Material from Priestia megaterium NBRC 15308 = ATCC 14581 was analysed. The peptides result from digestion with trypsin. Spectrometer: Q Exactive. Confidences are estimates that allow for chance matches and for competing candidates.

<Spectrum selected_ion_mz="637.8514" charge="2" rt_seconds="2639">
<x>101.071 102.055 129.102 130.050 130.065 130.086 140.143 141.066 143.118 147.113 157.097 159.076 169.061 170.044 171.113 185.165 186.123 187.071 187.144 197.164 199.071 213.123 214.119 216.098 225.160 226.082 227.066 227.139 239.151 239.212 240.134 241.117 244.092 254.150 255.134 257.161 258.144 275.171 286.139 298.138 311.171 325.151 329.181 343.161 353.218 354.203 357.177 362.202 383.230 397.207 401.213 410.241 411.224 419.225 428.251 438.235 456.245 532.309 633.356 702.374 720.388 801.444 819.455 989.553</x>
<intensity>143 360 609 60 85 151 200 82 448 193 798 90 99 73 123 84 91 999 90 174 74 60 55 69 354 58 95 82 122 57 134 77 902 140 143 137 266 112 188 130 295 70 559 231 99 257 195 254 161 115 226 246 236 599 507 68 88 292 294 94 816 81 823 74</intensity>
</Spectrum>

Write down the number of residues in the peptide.
Number of residues: 13.

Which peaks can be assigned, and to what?
  147.113 y1
  275.171 y2
  362.202 y3
  419.225 y4
  532.309 y5
  633.356 y6
  720.388 y7
  819.455 y8
  989.553 y10
  157.097 b2
  286.139 b3
  343.161 b4
  456.245 b5
  130.086 y1-NH3
  257.161 y2-H2O
  401.213 y4-H2O
  702.374 y7-H2O
  801.444 y8-H2O
  325.151 b4-H2O
  438.235 b5-H2O
  129.102 a2
  258.144 a3
  428.251 a5
  143.118 internal-GI-CO
  159.076 internal-GE-CO
  169.061 internal-GE-H2O
  171.113 internal-GI
  187.071 internal-GE
  216.098 internal-SQ
  226.082 internal-GEG-H2O
  244.092 internal-GEG
  357.177 internal-GEGI
  101.071 Imm-Q
  102.055 Imm-E

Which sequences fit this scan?
VGEGIVSTIGSQK
ID confidence: 0.99
Next best: none close